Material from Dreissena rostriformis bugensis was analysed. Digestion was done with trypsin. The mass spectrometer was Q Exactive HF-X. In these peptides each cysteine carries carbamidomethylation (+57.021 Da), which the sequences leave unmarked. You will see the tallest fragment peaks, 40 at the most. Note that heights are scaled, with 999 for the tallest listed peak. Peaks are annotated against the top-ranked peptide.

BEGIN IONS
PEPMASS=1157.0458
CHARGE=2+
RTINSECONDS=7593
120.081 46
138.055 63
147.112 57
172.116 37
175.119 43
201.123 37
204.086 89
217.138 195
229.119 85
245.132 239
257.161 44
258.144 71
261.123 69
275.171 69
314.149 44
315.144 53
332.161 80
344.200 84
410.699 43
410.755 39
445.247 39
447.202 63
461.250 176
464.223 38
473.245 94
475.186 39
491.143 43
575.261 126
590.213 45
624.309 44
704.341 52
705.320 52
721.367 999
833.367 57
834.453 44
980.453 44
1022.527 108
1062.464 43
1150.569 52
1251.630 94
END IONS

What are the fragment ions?
147.112 y1 +K
275.171 y2 +Q
461.250 y3 +W
624.309 y4 +Y
721.367 y5 +P
834.453 y6 +I
1022.527 y8 +ST
1251.630 y10 +TQ
245.132 b2 +MI
344.200 b3 +V
473.245 b4 +E
257.161 y2-H2O
258.144 y2-NH3
704.341 y5-NH3
217.138 a2
445.247 a4
201.123 int. VT
229.119 int. VE
261.123 int. PY
315.144 int. WQ
447.202 int. PYW
475.186 int. VEMD
491.143 int. EMDD
575.261 int. PYWQ

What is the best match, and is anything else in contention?
MIVEMDDEVTQSTIPYWQK
ID confidence: 99%

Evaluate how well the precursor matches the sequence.
Error +2.8 ppm vs. calculated m/z 1157.0425.

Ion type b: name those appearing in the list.
b2, b3 and b4.

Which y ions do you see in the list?
y1, y2, y3, y4, y5, y6, y8 and y10.